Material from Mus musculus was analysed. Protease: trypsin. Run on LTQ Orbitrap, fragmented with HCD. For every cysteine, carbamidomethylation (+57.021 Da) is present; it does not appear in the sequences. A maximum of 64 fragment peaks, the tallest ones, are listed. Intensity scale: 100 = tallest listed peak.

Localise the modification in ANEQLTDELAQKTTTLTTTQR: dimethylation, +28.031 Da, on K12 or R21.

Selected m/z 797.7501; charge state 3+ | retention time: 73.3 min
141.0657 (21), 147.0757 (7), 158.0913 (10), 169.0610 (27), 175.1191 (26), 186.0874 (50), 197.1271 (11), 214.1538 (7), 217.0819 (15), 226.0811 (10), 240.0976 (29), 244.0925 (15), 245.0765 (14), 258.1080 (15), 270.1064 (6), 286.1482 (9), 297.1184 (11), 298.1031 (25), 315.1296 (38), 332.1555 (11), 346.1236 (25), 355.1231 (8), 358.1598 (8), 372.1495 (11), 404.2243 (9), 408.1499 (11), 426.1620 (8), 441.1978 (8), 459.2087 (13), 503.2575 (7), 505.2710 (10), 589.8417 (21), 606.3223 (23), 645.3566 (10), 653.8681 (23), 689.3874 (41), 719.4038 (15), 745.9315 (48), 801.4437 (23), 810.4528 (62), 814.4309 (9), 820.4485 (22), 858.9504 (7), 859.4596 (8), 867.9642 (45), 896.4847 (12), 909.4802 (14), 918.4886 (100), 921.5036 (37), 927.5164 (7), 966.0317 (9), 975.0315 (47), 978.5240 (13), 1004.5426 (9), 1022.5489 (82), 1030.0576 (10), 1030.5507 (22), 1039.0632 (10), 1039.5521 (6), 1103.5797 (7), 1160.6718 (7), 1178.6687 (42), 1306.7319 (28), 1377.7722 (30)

Looking at y1 at 175.1191, y8 at 921.5036 and y9 at 1022.5489, the match is with K12, not with R21. K12 is the site: ANEQLTDELAQK[+28.0313]TTTLTTTQR.

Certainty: 0.90
Peaks accounted for: 158.0913 (a2), 169.0610 (b2-NH3), 175.1191 (y1), 186.0874 (b2), 217.0819 (int. TD), 226.0811 (int. NE-H2O), 240.0976 (int. EQ-H2O), 244.0925 (int. NE), 245.0765 (int. DE), 258.1080 (int. EQ), 286.1482 (y2-NH3), 297.1184 (b3-H2O), 298.1031 (b3-NH3), 315.1296 (b3), 346.1236 (int. TDE), 358.1598 (int. DEL), 372.1495 (int. NEQ), 404.2243 (y3), 426.1620 (b4-NH3), 459.2087 (int. LTDE), 503.2575 (y9-NH3++), 505.2710 (y4), 589.8417 (y10++), 606.3223 (y5), 645.3566 (y11-NH3++), 653.8681 (y11++), 689.3874 (y12++), 719.4038 (y6), 745.9315 (y13++), 801.4437 (y14-H2O++), 810.4528 (y14++), 820.4485 (y7), 858.9504 (y15-H2O++), 859.4596 (y15-NH3++), 867.9642 (y15++), 909.4802 (y16-H2O++), 918.4886 (y16++), 921.5036 (y8), 966.0317 (y17-H2O++), 975.0315 (y17++), 1004.5426 (y9-H2O), 1022.5489 (y9), 1030.0576 (y18-H2O++), 1030.5507 (y18-NH3++), 1039.0632 (y18++), 1103.5797 (y19++), 1160.6718 (y10-H2O), 1178.6687 (y10), 1306.7319 (y11), 1377.7722 (y12)